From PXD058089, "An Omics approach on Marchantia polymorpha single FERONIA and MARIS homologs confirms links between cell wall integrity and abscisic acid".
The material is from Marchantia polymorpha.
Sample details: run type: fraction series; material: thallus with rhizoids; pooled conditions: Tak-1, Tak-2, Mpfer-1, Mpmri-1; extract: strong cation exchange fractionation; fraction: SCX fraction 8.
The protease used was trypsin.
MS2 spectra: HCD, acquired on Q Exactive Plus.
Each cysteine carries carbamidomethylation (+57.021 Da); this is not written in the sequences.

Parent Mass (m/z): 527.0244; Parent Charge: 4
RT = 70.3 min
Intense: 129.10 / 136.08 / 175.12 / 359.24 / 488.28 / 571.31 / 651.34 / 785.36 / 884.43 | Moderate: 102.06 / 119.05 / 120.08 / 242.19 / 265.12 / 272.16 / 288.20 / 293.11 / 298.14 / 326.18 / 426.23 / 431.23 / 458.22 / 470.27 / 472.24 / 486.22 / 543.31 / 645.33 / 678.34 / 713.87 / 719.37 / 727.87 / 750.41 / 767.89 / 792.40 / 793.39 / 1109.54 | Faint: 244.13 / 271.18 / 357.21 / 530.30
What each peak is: immonium E 102.06, immonium Y 136.08, y1 175.12, b2 242.19, internal KD 244.13, internal YE-CO 265.12, y2-NH3 271.18, y2 288.20, internal YE 293.11, internal PAE 298.14, y5++ 326.18, b3 357.21, y3 359.24, internal PAEK 426.23, internal KDDV 458.22, y4-H2O 470.27, b4 472.24, y4 488.28, a5 543.31, b5 571.31, y5 651.34, b12++ 678.34, y12++ 719.37, b13++ 727.87, y6 750.41, y13++ 767.89, y9 1109.54
Best hit: IKDDVPAEKTEEVYEALR
Assignment confidence: 99%
Modifications: none
Molecular formula: C92H149N23O33
Monoisotopic mass: 2104.0688 Da
Mass error: -0.2 ppm
Explained intensity: 76%
Bond coverage: 12 of 17
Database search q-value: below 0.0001
Precursor neutral mass: 2104.068 Da
Residues whose order the peaks leave open: I1-K2, A7-K9, T10-E12
Probable co-eluting peptide: SEDKVILFDVQQR (3+, m/z 526.28): y3 431.23, y4 530.30, y5 645.33, y6 792.40